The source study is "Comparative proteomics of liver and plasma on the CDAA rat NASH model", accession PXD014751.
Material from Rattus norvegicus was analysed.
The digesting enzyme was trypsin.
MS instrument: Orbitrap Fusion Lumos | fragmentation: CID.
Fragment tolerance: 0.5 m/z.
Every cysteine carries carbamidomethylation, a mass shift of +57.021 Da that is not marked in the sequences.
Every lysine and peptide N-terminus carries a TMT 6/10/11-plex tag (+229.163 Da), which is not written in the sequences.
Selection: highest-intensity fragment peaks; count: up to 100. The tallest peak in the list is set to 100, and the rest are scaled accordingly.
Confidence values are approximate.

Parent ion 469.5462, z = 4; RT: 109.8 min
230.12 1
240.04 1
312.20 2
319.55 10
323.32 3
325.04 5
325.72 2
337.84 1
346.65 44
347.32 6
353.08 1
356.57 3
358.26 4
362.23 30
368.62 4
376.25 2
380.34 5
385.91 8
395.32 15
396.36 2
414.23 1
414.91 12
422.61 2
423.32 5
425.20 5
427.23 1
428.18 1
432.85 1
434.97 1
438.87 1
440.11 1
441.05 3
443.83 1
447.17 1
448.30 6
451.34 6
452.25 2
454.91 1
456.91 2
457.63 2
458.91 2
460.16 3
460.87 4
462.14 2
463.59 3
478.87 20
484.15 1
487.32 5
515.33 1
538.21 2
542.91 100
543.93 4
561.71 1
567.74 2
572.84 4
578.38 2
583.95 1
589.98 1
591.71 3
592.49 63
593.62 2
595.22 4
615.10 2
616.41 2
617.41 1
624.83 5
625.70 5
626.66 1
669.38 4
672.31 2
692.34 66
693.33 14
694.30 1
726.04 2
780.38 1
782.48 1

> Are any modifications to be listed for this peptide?
Negative.

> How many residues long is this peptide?
12 residues.

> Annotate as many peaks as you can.
346.65 = y6^2+ | 414.91 = b3^2+ | 425.20 = y3 | 478.87 = b4^2+ | 542.91 = b5^2+ | 592.49 = b6^2+ | 669.38 = b8^2+ | 692.34 = y6 | 693.33 = y6 M+1 | 726.04 = b9^2+

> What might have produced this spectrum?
{"KQLQQVPGLLHR": "99%"}

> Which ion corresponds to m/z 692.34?
The m/z 692.34 peak is y6, meaning the last 6 residues (PGLLHR), charge 1+.

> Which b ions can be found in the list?
b3, b4, b5, b6, b8 and b9.

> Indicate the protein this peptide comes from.
Tubulin tyrosine ligase like 12 (Ttll12, D4A1Q9), residues 177 to 188.